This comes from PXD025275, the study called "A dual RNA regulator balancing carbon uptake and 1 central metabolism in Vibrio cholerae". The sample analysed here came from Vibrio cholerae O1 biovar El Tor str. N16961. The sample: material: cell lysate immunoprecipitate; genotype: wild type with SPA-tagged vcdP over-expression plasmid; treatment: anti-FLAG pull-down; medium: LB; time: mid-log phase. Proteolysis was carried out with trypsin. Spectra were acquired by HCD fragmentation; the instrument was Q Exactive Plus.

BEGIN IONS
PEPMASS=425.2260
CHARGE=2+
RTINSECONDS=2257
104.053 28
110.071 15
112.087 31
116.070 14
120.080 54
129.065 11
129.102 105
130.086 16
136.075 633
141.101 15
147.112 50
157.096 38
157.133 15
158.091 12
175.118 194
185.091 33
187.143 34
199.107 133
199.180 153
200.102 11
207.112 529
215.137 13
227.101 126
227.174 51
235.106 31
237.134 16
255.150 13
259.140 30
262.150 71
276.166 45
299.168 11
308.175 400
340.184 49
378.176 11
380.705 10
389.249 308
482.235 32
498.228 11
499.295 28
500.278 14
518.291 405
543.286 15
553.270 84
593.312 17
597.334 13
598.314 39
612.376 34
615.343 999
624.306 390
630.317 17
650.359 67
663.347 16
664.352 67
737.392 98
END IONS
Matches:
- AYPEITR: 99%
Molecular formula: C38H60N10O12
Error: -2.1 ppm
Intensity explained: 72%
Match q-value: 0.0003
Species: Vibrio cholerae
Precursor neutral mass: 848.437 Da
Ion assignments: 615.343 = y5 | 136.075 = imm(Y) | 207.112 = a2 | 518.291 = y4 | 308.175 = y5++ | 389.249 = y3 | 175.118 = y1 | 199.107 = PE-CO internal | 227.101 = PE internal | 340.184 = PEI internal | 276.166 = y2 | 598.314 = y5-NH3 | 187.143 = IT-CO internal | 235.106 = b2 | 112.087 = imm(R-NH3) | 259.140 = y2-NH3 | 500.278 = y4-H2O | 597.334 = y5-H2O | 215.137 = IT internal | 158.091 = y1-NH3 | 299.168 = y5-H2O++ | 380.705 = y6-H2O++